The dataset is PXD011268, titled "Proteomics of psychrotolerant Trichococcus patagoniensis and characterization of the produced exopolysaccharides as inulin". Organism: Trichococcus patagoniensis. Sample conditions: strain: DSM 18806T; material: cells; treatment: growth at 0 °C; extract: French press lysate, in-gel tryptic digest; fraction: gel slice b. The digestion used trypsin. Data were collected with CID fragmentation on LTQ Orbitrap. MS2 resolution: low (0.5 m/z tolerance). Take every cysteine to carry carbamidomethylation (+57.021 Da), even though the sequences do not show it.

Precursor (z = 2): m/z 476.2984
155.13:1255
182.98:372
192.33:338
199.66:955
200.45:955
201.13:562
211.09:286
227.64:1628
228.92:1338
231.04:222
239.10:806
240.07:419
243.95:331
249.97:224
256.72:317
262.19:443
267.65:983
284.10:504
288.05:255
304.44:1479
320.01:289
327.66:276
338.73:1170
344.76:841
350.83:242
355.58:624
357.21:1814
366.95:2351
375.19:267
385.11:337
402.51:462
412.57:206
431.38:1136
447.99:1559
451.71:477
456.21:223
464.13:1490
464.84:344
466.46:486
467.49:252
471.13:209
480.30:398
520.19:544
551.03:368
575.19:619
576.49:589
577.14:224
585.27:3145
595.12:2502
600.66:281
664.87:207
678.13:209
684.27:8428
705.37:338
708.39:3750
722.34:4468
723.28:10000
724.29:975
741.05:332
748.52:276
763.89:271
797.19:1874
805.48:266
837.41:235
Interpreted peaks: 243.95 is y2+ | 357.21 is y3+ | 585.27 is y5+ | 684.27 is y6+ | 797.19 is y7+ | 447.99 is y8++ | 155.13 is b2+ | 366.95 is b4+ | 480.30 is b5+ | 595.12 is b6+ | 708.39 is b7+ | 805.48 is b8+ | 227.64 is y4-H2O++ | 249.97 is b3-H2O+ | 577.14 is b6-H2O+
Best candidate: GPIVIDIPK
P(correct): 99%
Other possibilities: nothing close
Modifications: none
Chemical formula: C45H78N10O12
Backbone bonds with an ion: 8 of 8
Species: Trichococcus patagoniensis
Precursor neutral mass: 950.582 Da
Order not fixed by the main ion series: none